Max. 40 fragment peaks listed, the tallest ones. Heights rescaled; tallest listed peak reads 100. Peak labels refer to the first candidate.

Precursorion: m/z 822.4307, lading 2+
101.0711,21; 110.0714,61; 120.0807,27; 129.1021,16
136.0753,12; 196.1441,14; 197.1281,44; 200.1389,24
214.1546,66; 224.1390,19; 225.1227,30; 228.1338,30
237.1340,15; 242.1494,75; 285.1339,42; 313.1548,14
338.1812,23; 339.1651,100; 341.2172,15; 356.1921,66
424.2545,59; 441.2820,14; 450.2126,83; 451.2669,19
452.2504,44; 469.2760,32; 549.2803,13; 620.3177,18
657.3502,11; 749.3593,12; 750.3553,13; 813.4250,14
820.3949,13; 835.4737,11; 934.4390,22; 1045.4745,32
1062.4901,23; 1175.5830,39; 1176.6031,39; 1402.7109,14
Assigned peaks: 313.15 is y2, 450.21 is y3, 549.28 is y4, 620.32 is y5, 749.36 is y6, 820.39 is y7, 934.44 is y8, 1062.49 is y9, 1175.58 is y10, 1402.71 is y12, 242.15 is b2, 356.19 is b3, 469.28 is b4, 1045.47 is y9-NH3, 224.14 is b2-H2O, 225.12 is b2-NH3, 338.18 is b3-H2O, 339.17 is b3-NH3, 451.27 is b4-H2O, 452.25 is b4-NH3, 657.35 is b12-H2O 2+, 101.07 is a1, 214.15 is a2, 441.28 is a4, 813.43 is p-H2O 2+, 200.14 is int. LN-CO, 228.13 is int. LN, 237.13 is int. VH, 285.13 is int. HF, 341.22 is int. LNI, 110.07 is immonium H, 120.08 is immonium F
Candidate sequences:
  QLNIIQNAEAVHFF, 99%
Chemical formula: C76H114N20O21 | Calculated mass: 1642.8467 Da | Source protein: 4-aminobutyrate aminotransferase, mitochondrial (ABAT, P80404) | Residues: 61-74 | Taxon: Homo sapiens | Stretches of unproven order: Q1-L2

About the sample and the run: Taxonomy: Homo sapiens. For these spectra the fragmentation method was HCD.